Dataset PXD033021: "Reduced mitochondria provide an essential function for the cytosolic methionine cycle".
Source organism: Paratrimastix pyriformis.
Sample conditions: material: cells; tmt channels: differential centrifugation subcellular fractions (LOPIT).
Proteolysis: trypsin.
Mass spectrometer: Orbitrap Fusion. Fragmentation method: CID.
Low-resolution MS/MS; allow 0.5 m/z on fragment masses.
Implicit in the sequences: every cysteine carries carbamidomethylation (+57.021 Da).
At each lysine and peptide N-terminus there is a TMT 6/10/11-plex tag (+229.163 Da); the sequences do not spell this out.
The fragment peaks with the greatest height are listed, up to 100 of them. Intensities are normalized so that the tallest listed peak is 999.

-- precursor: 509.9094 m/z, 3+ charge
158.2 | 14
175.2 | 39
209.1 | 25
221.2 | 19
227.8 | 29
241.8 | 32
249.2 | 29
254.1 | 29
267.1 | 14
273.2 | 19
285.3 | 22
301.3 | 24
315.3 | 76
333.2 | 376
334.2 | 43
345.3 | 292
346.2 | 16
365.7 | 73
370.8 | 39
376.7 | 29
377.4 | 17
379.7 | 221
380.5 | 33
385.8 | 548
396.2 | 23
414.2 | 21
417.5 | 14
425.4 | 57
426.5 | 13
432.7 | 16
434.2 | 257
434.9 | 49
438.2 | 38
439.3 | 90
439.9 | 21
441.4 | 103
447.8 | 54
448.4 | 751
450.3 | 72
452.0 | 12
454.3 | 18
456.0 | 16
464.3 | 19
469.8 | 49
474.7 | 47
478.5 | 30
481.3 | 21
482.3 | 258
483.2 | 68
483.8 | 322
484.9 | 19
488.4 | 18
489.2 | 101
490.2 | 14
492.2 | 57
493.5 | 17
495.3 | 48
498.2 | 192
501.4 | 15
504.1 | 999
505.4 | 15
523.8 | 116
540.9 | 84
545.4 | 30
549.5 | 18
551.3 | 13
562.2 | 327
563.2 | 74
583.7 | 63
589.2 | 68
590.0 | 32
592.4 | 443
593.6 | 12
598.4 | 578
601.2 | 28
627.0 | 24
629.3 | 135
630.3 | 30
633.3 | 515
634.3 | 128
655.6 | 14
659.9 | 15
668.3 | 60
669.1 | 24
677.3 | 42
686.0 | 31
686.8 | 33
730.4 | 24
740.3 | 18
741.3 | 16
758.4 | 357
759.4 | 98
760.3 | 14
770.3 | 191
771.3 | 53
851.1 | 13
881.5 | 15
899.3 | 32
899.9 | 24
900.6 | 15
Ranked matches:
1. DHFEHANDGTR	firm
Modifications: only the fixed ones
Theoretical neutral mass: 1526.7065 Da
Precursor error: -0.1 ppm
Share of listed intensity explained: 75%
Backbone bonds with an ion: 9 of 10
From protein: 1,4-alpha-glucan branching enzyme (PAPYR_4113, A0ABQ8UQU5)
Location: 40-50
What each peak is: y1+ (175.2), y3+ (333.2), b1+ (345.3), b4++ (379.7), y7++ (385.8), b5-H2O++ (439.3), y8-H2O++ (441.4), b5++ (448.4), y8++ (450.3), b2+ (482.3), b2+ iso1 (483.2), b6++ (483.8), p-H2O+++ (504.1), y9++ (523.8), b7++ (540.9), y5+ (562.2), y5+ iso1 (563.2), y10++ (592.4), b8++ (598.4), b3+ (629.3), b3+ iso1 (630.3), y6+ (633.3), y6+ iso1 (634.3), b10++ (677.3), b4+ (758.4), b4+ iso1 (759.4), y7+ (770.3), y7+ iso1 (771.3), y8+ (899.3)